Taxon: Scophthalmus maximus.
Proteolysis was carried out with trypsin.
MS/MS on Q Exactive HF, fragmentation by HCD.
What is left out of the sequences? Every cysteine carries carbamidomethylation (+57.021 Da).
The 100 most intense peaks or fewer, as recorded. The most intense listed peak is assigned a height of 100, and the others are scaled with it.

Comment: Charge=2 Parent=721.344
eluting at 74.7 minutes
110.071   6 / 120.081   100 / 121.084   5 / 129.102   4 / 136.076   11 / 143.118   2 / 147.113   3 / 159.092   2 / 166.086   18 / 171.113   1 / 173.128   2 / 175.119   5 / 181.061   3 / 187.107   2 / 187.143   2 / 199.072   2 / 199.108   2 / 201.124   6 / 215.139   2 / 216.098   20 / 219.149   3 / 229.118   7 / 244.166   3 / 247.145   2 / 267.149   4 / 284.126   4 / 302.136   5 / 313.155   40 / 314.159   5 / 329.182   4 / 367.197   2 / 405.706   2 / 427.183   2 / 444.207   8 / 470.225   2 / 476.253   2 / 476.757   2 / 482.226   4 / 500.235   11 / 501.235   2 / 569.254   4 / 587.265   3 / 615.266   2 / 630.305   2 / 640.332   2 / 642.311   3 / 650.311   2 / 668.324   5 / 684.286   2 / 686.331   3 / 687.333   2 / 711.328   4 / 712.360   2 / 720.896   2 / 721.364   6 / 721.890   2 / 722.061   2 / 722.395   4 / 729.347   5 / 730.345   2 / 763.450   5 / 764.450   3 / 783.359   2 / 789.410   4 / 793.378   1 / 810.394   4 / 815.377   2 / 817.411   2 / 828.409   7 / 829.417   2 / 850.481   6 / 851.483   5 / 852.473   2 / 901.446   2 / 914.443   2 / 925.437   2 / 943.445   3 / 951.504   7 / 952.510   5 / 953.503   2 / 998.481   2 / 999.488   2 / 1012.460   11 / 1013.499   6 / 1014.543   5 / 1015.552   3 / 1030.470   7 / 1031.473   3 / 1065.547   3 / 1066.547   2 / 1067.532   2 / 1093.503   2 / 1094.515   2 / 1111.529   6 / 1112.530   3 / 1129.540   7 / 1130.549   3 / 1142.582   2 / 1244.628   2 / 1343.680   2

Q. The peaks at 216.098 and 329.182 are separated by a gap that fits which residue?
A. The gap amounts to 113.084; the matching residue is leucine or isoleucine (L/I) at residue mass 113.084.

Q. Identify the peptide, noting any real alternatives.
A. {"SQLDPTSVDSVFF": "99%"}

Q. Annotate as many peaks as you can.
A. 120.081 Imm-F; 121.084 Imm-F isotope; 166.086 y1+; 171.113 int. PT-CO; 187.107 int. SV; 199.072 b2-NH3+; 199.108 int. PT; 201.124 int. LD-CO; 216.098 b2+; 219.149 int. VF-CO; 229.118 int. LD; 247.145 int. VF; 284.126 int. SVD-H2O; 302.136 int. SVD; 313.155 y2+; 314.159 y2+ isotope; 329.182 b3+; 427.183 b4-NH3+; 444.207 b4+; 500.235 int. PTSVD; 501.235 int. PTSVD isotope; 587.265 int. PTSVDS; 642.311 b6+; 711.328 b7-H2O+; 729.347 b7+; 730.345 b7+ isotope; 810.394 b8-H2O+; 828.409 b8+; 829.417 b8+ isotope; 925.437 b9-H2O+; 943.445 b9+; 998.481 y9+; 999.488 y9+ isotope; 1012.460 b10-H2O+; 1030.470 b10+; 1031.473 b10+ isotope; 1111.529 b11-H2O+; 1112.530 b11-H2O+ isotope; 1129.540 b11+; 1130.549 b11+ isotope